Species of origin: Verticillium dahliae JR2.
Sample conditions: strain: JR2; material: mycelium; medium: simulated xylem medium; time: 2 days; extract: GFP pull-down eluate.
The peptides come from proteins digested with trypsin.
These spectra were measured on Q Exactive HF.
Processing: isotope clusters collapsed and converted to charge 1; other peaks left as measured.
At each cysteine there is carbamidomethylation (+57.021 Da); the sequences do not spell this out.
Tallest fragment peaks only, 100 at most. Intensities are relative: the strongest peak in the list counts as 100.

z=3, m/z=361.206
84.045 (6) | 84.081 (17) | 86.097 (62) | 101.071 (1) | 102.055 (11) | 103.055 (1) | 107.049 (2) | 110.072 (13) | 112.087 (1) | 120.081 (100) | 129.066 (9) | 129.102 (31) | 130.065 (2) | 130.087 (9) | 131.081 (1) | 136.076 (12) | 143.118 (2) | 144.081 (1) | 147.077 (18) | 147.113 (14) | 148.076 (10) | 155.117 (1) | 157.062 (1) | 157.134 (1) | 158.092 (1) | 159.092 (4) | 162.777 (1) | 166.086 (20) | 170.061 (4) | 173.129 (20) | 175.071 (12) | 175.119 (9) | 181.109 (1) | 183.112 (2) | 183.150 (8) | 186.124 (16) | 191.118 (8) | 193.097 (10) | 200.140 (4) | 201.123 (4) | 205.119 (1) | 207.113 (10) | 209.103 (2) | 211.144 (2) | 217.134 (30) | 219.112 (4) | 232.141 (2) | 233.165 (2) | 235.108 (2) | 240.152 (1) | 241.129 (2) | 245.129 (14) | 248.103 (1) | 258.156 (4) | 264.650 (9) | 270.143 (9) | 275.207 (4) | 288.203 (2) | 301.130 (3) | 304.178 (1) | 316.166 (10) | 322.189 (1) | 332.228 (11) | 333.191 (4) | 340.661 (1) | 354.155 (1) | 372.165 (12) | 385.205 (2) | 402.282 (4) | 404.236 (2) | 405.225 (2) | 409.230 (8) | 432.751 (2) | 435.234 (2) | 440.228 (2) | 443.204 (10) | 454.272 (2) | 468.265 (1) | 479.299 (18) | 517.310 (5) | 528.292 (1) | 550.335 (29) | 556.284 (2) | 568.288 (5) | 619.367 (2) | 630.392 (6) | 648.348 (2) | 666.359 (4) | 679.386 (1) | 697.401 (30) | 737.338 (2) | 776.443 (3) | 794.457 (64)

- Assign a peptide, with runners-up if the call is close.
  SSLPFAFGKK - 99%

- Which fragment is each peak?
  - y1, 147.11
- y2, 275.21
- y3, 332.23
- y4, 479.30
- y4 2+, 240.15
- y5, 550.34
- y6, 697.40
- y7, 794.46
- y8 2+, 454.27
- b2, 175.07
- b4, 385.21
- y1-H2O, 129.10
- y1-NH3, 130.09
- b2-H2O, 157.06
- b3-H2O, 270.14
- a2, 147.08
- int(SL-CO), 173.13
- int(SL-H2O), 183.11
- int(LP-CO), 183.15
- int(GK), 186.12
- int(FA-CO), 191.12
- int(SL), 201.12
- int(LP), 211.14
- int(PF-CO), 217.13
- int(FA), 219.11
- int(PF), 245.13
- int(PFA), 316.17
- int(FGK), 333.19
- int(PFAFGK), 648.35
- K-NH3 immonium, 84.08
- L/I immonium, 86.10
- F immonium, 120.08

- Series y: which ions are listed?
  y1, y2, y3, y4, y5, y6, y7 and y8.

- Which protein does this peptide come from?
  Meiotic expression up-regulated protein 6 PH domain-containing protein (VDGE_06856, A0A444S836), residues 454 to 463; number of other genes with the same peptide: 1.

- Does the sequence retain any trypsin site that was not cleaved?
  Total missed: 1 (after K9).

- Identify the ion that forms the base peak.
  The ion at m/z 120.081 is F immonium, corresponding to the immonium ion of phenylalanine.